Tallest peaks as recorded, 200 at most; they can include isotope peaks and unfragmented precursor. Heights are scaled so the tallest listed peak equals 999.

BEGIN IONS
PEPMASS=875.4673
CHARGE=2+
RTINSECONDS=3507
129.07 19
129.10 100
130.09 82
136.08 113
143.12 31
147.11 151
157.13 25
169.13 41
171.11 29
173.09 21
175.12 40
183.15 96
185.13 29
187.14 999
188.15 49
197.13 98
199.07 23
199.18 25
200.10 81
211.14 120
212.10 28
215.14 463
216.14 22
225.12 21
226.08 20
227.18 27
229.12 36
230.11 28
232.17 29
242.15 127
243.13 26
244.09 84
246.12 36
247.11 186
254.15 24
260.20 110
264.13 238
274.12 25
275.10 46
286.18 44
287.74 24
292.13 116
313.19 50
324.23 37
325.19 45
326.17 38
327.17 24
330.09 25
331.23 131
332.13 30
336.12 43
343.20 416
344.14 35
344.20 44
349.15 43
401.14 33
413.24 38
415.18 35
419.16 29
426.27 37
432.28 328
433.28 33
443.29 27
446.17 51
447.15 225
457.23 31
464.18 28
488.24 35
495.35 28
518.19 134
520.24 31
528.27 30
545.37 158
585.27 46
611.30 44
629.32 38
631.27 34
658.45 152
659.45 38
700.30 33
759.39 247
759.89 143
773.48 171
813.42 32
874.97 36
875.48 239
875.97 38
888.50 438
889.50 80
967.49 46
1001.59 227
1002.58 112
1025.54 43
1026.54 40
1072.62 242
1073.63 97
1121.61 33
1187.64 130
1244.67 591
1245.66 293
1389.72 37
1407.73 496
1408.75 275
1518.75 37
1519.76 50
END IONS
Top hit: TLQYGDALDDLLTAIK, very strong
Precursor mass error: +0.2 ppm
Share of listed intensity explained: 75%
Bond coverage: 14 of 15
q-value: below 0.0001
Order not shown by the fragments: T1-L2
Fragment assignments: y1-H2O (129.10) | y1-NH3 (130.09) | immonium Y (136.08) | y1 (147.11) | internal AL-CO (157.13) | internal TA (173.09) | internal AL (185.13) | a2 (187.14) | a2 M+1 (188.15) | b2-H2O (197.13) | internal LL-CO (199.18) | b2 (215.14) | b2 M+1 (216.14) | internal LL (227.18) | internal LD (229.12) | internal LQ (242.15) | internal GDA (244.09) | y2 (260.20) | internal QY-CO (264.13) | internal LTA (286.18) | internal QY (292.13) | b3-H2O (325.19) | b3-NH3 (326.17) | y3 (331.23) | internal YGD (336.12) | b3 (343.20) | internal LDD (344.14) | b3 M+1 (344.20) | internal QYG (349.15) | internal DALD (415.18) | y4 (432.28) | y4 M+1 (433.28) | internal LDDL (457.23) | internal QYGD (464.18) | y5 (545.37) | y6 (658.45) | y6 M+1 (659.45) | y14-H2O(2+) (759.39) | y14-H2O(2+) M+1 (759.89) | y7 (773.48) | y8 (888.50) | y8 M+1 (889.50) | y9 (1001.59) | y10 (1072.62) | y10 M+1 (1073.63) | y11 (1187.64) | y12 (1244.67) | y12 M+1 (1245.66) | y13-H2O (1389.72) | y13 (1407.73) | y13 M+1 (1408.75)

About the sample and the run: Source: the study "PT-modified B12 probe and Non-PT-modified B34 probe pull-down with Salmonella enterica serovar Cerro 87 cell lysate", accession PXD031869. In terms of species, the sample is from Salmonella enterica subsp. enterica serovar Cerro. Streptavidin bead pull-down with biotinylated DNA probes, SDS-PAGE, in-gel trypsin digestion, Strata X desalting, nano-LC C18 (44 min gradient), Q Exactive HCD MS/MS, Mascot search. Conditions of this sample: strain: Cerro 87; material: cell lysate pull-down; medium: LB; treatment: PT-modified DNA probe B12 pull-down. Cleaved with trypsin. Instrument for these spectra: Q Exactive.